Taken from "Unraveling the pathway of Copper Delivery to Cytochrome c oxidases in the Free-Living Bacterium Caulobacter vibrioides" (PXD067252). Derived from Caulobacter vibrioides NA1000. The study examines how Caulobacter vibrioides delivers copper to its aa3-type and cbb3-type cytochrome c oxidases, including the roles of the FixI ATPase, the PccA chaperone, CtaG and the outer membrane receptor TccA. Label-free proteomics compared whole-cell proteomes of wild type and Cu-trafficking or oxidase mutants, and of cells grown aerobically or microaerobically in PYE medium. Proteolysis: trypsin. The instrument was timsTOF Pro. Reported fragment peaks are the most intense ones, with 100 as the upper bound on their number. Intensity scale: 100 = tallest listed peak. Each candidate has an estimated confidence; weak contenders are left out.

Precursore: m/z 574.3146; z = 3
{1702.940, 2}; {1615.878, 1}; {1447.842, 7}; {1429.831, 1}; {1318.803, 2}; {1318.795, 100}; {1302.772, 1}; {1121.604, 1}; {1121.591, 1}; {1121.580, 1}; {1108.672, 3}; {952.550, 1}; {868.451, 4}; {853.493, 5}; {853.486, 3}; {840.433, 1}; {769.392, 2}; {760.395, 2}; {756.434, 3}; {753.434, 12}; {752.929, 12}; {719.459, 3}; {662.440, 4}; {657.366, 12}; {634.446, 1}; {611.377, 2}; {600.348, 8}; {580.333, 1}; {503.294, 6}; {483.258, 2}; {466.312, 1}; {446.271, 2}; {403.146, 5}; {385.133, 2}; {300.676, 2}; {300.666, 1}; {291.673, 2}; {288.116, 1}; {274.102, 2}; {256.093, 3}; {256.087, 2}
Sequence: DTGEPIRVPVGPGTLGR (99%)
Mods: none
Chemical formula: C74H125N23O24
Monoisotopic mass: 1719.9268 Da
Cleavages seen: 12 of 16
Protein: ATP synthase subunit beta (atpD, Q9A2V9)
Location: 133-149
Observed mass: 1719.922 Da
Residues the ladder does not order: D1-T2, T14-R17
Explained peaks:
b_3-H2O 256.093
b_3 274.102
int(TGE) 288.116
y_6-H2O 2+ 291.673
y_6 2+ 300.676
b_4-H2O 385.133
b_4 403.146
y_4 446.271
int(PIRV) 466.312
b_9 2+ 483.258
y_5 503.294
y_6 600.348
y_12 2+ 611.377
y_7 657.366
y_15 2+ 752.929
y_15 2+ 13C 753.434
y_8 756.434
b_7 769.392
y_9 853.486
b_8 868.451
y_10 952.550
y_11 1108.672
b_11 1121.591
y_13 1318.795
y_14-H2O 1429.831
y_14 1447.842